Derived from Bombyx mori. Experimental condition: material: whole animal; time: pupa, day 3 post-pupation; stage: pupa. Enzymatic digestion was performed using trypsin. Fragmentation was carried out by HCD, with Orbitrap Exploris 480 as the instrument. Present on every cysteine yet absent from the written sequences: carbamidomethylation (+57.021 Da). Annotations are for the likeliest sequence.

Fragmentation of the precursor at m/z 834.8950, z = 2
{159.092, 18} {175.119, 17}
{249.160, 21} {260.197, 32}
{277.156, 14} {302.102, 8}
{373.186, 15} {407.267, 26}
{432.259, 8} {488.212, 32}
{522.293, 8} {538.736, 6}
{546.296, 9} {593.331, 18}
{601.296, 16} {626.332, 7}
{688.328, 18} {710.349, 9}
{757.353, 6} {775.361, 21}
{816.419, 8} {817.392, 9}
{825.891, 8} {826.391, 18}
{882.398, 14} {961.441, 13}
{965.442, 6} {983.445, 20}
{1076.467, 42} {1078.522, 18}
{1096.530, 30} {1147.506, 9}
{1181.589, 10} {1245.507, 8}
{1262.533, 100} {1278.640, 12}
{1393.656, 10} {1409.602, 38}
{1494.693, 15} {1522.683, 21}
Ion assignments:
W immonium	159.092
y_2+	260.197
int(DAD)	302.102
b_3+	373.186
y_3+	407.267
b_4+	488.212
y_4+	522.293
b_9++	538.736
y_5+	593.331
b_5+	601.296
b_6+	688.328
b_7-H2O+	757.353
b_7+	775.361
precursor-H2O++	825.891
precursor-NH3++	826.391
b_8+	961.441
b_9+	1076.467
b_10+	1147.506
y_10+	1181.589
b_11-NH3+	1245.507
b_11+	1262.533
b_12+	1409.602
y_13-H2O+	1494.693
b_13+	1522.683
Putative peptide: RTDDISSWDADFLK 0.99
Calculated mass: 1667.7791 Da
Precursor error: -2.2 ppm
Matched intensity: 71%
Cleavages seen: 11 of 13
Neutral mass: 1667.775 Da
Order taken from the database: R1-D3